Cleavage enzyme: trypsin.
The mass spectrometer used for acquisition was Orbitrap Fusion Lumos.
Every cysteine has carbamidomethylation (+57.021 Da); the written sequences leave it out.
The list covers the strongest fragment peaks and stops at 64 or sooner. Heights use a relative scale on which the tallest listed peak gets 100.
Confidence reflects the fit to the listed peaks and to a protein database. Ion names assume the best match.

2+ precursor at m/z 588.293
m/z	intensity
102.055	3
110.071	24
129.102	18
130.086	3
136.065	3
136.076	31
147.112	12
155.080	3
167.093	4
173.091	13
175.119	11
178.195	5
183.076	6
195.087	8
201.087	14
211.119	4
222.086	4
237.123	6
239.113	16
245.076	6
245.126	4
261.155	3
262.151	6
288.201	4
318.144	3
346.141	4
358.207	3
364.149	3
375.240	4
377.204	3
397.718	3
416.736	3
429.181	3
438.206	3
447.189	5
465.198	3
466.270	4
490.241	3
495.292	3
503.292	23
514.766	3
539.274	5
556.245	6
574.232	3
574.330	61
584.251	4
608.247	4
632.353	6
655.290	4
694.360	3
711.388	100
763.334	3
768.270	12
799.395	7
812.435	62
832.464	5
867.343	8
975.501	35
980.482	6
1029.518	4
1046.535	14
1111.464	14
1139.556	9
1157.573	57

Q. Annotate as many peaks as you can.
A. 175.12 (y1 +R) | 262.15 (y2 +S) | 503.29 (y4 +QI) | 574.33 (y5 +A) | 711.39 (y6 +H) | 812.44 (y7 +T) | 975.50 (y8 +Y) | 1046.54 (y9 +A) | 201.09 (b2 +EA) | 364.15 (b3 +Y) | 465.20 (b4 +T) | 245.13 (y2-NH3) | 358.21 (y3-NH3) | 694.36 (y6-NH3) | 397.72 (y7-H2O++) | 1029.52 (y9-NH3) | 514.77 (y9-H2O++) | 183.08 (b2-H2O) | 346.14 (b3-H2O) | 447.19 (b4-H2O) | 584.25 (b5-H2O) | 655.29 (b6-H2O) | 102.06 (a1) | 173.09 (a2) | 211.12 (internal-TH-CO) | 239.11 (internal-TH) | 438.21 (internal-THAQ) | 110.07 (imm. H) | 136.08 (imm. Y)

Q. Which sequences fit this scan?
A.
1. EAYTHAQISR (very strong, 99%)

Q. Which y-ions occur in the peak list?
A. y1, y2, y4, y5, y6, y7, y8 and y9.

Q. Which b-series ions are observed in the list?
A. b2, b3 and b4.

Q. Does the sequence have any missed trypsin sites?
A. There are none.